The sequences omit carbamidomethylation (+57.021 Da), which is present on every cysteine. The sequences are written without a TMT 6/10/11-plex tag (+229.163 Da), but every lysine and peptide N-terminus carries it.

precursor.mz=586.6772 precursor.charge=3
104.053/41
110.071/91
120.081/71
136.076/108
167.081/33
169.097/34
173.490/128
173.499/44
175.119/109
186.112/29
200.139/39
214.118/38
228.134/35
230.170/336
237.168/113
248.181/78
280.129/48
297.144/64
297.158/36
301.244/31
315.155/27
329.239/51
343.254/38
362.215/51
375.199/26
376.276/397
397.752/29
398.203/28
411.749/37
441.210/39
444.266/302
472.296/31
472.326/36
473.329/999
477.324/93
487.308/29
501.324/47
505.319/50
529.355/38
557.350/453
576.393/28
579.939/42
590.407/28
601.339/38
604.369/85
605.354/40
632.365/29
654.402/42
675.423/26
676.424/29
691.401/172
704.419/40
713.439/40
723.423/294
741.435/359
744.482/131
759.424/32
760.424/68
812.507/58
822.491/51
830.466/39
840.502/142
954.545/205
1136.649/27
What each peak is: 376.276 -> y1 +K | 473.329 -> y2 +P | 237.168 -> y2++ | 604.369 -> y3 +M | 691.401 -> y4 +S | 601.339 -> y9++ | 329.239 -> b1 +V | 444.266 -> b2 +D | 557.350 -> b3 +L | 654.402 -> b4 +P | 741.435 -> b5 +S | 840.502 -> b6 +V | 954.545 -> b7 +N | 723.423 -> b5-H2O | 822.491 -> b6-H2O | 1136.649 -> b9-H2O | 301.244 -> a1 | 529.355 -> a3 | 713.439 -> a5 | 812.507 -> a6 | 200.139 -> int. NL-CO | 214.118 -> int. VN | 228.134 -> int. NL | 398.203 -> int. PSVN | 104.053 -> M immonium | 230.170 -> whole tag
Proposed peptide: VDLPSVNLSMPK - near certain, 99%
Modifications: only the fixed ones
Molecular formula: C73[13C]8H138N16[15N]2O22S
Precursor mass error: -3.7 ppm
Intensity explained: 69%
Cleavages seen: 11 of 11
Measured neutral mass: 1757.010 Da

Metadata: The sample originates from Sus scrofa domesticus. Experimental condition: strain: Large White; material: myocardial tissue. Digestion: trypsin. Recorded with HCD fragmentation (instrument: Orbitrap Fusion).